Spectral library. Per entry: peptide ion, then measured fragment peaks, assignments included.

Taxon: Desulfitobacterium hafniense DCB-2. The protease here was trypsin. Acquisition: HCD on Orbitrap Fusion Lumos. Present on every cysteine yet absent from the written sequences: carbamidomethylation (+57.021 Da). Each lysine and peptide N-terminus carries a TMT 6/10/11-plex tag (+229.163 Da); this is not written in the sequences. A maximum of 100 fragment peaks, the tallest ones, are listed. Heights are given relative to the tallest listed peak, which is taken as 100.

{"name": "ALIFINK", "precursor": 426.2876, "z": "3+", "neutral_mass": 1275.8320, "msms": [[100.113, 11], [101.189, 2], [104.358, 2], [105.944, 2], [106.428, 2], [109.102, 3], [111.081, 2], [112.088, 2], [113.060, 4], [114.092, 2], [114.128, 5], [116.071, 6], [117.846, 2], [119.902, 2], [120.081, 83, "imm(F)"], [122.127, 2], [122.410, 2], [125.060, 3], [132.759, 2], [135.707, 3], [135.842, 3], [136.076, 6], [146.082, 7], [149.580, 2], [154.129, 2], [157.135, 3], [166.290, 3], [170.082, 3], [173.094, 2], [173.129, 11], [175.120, 6], [175.157, 3], [176.161, 4], [178.251, 47], [178.257, 11], [181.061, 3], [184.533, 3], [186.154, 4], [188.161, 3], [192.864, 3], [196.145, 42], [205.573, 3], [208.791, 3], [209.259, 3], [214.130, 5], [215.288, 3], [222.643, 7], [230.171, 59, "cleaved tag"], [230.180, 3], [233.166, 4], [245.151, 4], [246.129, 3], [247.015, 3], [247.196, 3], [260.033, 3], [263.168, 3], [273.214, 12, "a1"], [281.128, 4], [294.864, 3], [301.209, 32, "b1"], [313.209, 4], [316.409, 3], [343.256, 11], [344.215, 12], [345.199, 6], [350.663, 3], [372.170, 4], [375.033, 3], [375.052, 3], [376.278, 31, "y1"], [386.299, 18, "a2"], [408.325, 13], [413.311, 4], [414.294, 100, "b2"], [430.290, 4], [442.326, 3], [444.282, 4], [473.295, 13, "y2-NH3"], [490.322, 69, "y2"], [491.251, 8], [499.384, 10, "a3"], [501.290, 7], [527.379, 80, "b3"], [548.278, 5], [579.457, 3], [593.320, 14], [603.407, 13, "y3"], [646.451, 5, "a4"], [674.448, 22, "b4"], [678.408, 7], [842.591, 4], [905.233, 4], [934.538, 5], [964.405, 3], [976.655, 3], [1118.990, 4]]}
P(correct): 98%

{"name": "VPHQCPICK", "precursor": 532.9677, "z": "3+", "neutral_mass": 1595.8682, "msms": [[101.072, 20, "imm(Q)"], [110.072, 23, "imm(H)"], [133.044, 9, "imm(C(cam))"], [136.077, 4], [146.093, 8], [158.093, 2], [166.062, 3], [173.151, 5], [175.120, 6], [176.161, 6], [178.251, 6], [182.082, 3], [183.150, 26, "internal PI-CO"], [186.154, 3], [188.161, 4], [207.125, 11, "internal PH-CO"], [211.145, 6, "internal PI"], [230.172, 77, "cleaved tag"], [235.120, 21, "internal PH"], [243.092, 5], [244.076, 2], [260.186, 3], [261.103, 3, "internal QC-CO"], [266.126, 4, "internal HQ"], [268.183, 33], [271.087, 3], [273.214, 2], [280.222, 3], [282.181, 22, "b3(2+)"], [282.696, 2], [289.098, 4, "internal QC"], [290.694, 43], [294.220, 5], [301.246, 23, "a1"], [313.246, 3], [315.741, 7], [329.241, 100, "b1"], [329.738, 11], [332.213, 10], [343.256, 2], [346.210, 40, "b4(2+)"], [354.724, 5], [363.180, 9, "internal PHQ"], [364.775, 2], [365.276, 10], [371.177, 8, "internal CPI"], [373.728, 9, "y4(2+)"], [376.278, 33, "y1"], [379.273, 13], [380.721, 11], [382.304, 5], [403.715, 8], [407.283, 3], [407.784, 13], [412.229, 10], [417.713, 4, "b5-NH3(2+)"], [426.226, 11, "b5(2+)"], [426.294, 26, "b2"], [429.305, 12], [434.264, 3], [443.303, 9], [452.308, 15], [492.299, 8], [500.348, 2], [501.304, 12], [501.339, 3], [501.812, 6], [503.315, 3], [523.211, 2, "internal PHQC"], [527.959, 2], [535.359, 18, "a3"], [536.310, 93, "y2"], [538.310, 9], [563.354, 80, "b3"], [580.381, 5], [586.417, 3], [587.339, 3], [599.414, 2], [602.421, 2], [622.325, 2], [635.331, 2], [649.394, 27, "y3"], [656.437, 2], [658.375, 2], [659.379, 3], [663.419, 4, "a4"], [691.413, 9, "b4"], [720.385, 3], [721.391, 3], [746.447, 70, "y4"], [823.449, 3, "a5"], [825.457, 2], [837.509, 3], [851.444, 4, "b5"], [906.479, 16, "y5"], [908.545, 13], [910.495, 2], [911.553, 10], [912.551, 13], [1017.514, 3, "y6-NH3"]]}
P(correct): 99%

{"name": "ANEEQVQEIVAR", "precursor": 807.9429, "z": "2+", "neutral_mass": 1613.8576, "msms": [[102.056, 3, "imm(E)"], [107.348, 3], [109.886, 3], [112.088, 5, "imm(R-NH3)"], [123.948, 3], [132.045, 3], [133.984, 4], [136.077, 18], [136.778, 3], [143.421, 4], [147.206, 4], [158.094, 14, "y1-NH3"], [173.151, 8], [173.960, 4], [175.120, 28, "y1"], [175.352, 5], [178.253, 98], [182.934, 4], [210.298, 4], [210.516, 5], [213.088, 9], [228.255, 5], [230.172, 100, "cleaved tag"], [230.180, 6], [233.770, 4], [235.281, 5], [273.214, 7, "a1"], [301.210, 12, "b1"], [309.808, 5], [345.226, 7, "y3"], [363.169, 5], [376.279, 12], [433.302, 6], [458.313, 6, "y4"], [508.264, 15], [519.292, 33], [541.792, 5], [544.297, 8, "b3"], [622.299, 6], [625.332, 21], [645.345, 7, "a4"], [673.342, 6, "b4"], [681.366, 6], [706.868, 7], [726.715, 5], [737.248, 5], [740.878, 5], [775.914, 9], [793.080, 6], [801.347, 6], [801.402, 14, "b5"], [872.477, 5, "a6"], [880.451, 11], [894.445, 9], [900.470, 11, "b6"], [911.126, 6], [942.544, 8, "y8"], [985.477, 7], [1071.586, 6, "y9"], [1083.578, 6], [1157.569, 9, "b8"], [1314.673, 11, "y11"], [1363.715, 6], [1456.751, 8], [1457.749, 14], [1459.761, 9], [1460.743, 6], [1508.881, 6], [1546.906, 6], [1623.333, 6]]}
P(correct): 99%

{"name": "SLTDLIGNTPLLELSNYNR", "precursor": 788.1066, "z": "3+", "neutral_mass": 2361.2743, "msms": [[135.404, 1], [136.077, 2, "imm(Y)"], [153.104, 2], [155.046, 1], [158.094, 2, "y1-NH3"], [171.078, 2], [171.114, 1, "internal IG"], [172.073, 3, "internal GN"], [175.120, 7, "y1"], [178.254, 2], [181.099, 4], [183.151, 17, "internal PL-CO"], [199.073, 1], [199.182, 2, "internal LI-CO"], [202.084, 2, "internal SN"], [210.089, 2], [211.146, 13, "internal PL"], [215.141, 2, "internal LT"], [216.100, 4, "internal NT"], [227.116, 1], [227.177, 1, "internal LI"], [230.172, 5, "cleaved tag"], [238.084, 2], [243.136, 4, "internal LE"], [250.121, 2, "internal NY-CO"], [255.111, 3, "internal GNT-H2O"], [256.095, 3], [268.131, 1], [272.138, 5, "y2-NH3"], [273.122, 6, "internal GNT"], [278.116, 2, "internal NY"], [285.158, 1, "internal IGN"], [289.164, 3, "y2"], [289.210, 1, "a1"], [294.184, 2], [314.682, 1], [317.205, 5, "b1"], [324.231, 4, "internal PLL"], [325.153, 1], [356.221, 2, "internal LLE"], [365.149, 1, "internal SNY"], [380.230, 1], [402.295, 2, "a2"], [418.175, 1], [425.279, 1, "internal TPLL"], [430.291, 7, "b2"], [435.202, 2, "y3-NH3"], [436.773, 1], [452.229, 3, "y3"], [453.275, 6, "internal PLLE"], [513.328, 1, "b3-H2O"], [531.339, 5, "b3"], [532.219, 1], [548.365, 1], [549.246, 3, "y4-NH3"], [550.817, 1], [563.824, 2], [566.273, 6, "y4"], [566.359, 1, "internal PLLEL"], [572.829, 3], [574.381, 3], [598.847, 1], [628.356, 2, "b4-H2O"], [636.279, 2, "y5-NH3"], [645.364, 2], [646.366, 100, "b4"], [653.305, 16, "y5"], [731.457, 5, "a5"], [741.441, 2, "b5-H2O"], [748.380, 1, "y6-H2O"], [749.365, 2, "y6-NH3"], [758.452, 1], [759.451, 68, "b5"], [766.390, 21, "y6"], [844.541, 4, "a6"], [872.536, 25, "b6"], [877.423, 4, "y7-H2O"], [878.415, 2, "y7-NH3"], [895.433, 25, "y7"], [929.558, 16, "b7"], [990.507, 1, "y8-H2O"], [991.495, 2, "y8-NH3"], [998.580, 1], [1008.518, 26, "y8"], [1015.606, 2, "a8"], [1043.601, 12, "b8"], [1083.635, 1], [1100.631, 2], [1116.654, 2, "a9"], [1121.602, 12, "y9"], [1126.639, 4, "b9-H2O"], [1131.587, 1], [1144.649, 5, "b9"], [1200.645, 2, "y10-H2O"], [1201.634, 4, "y10-NH3"], [1218.655, 41, "y10"], [1319.703, 1, "y11"], [1472.756, 1, "y13-H2O"], [1473.753, 2, "y13-NH3"], [1490.768, 3, "y13"]]}
P(correct): 99%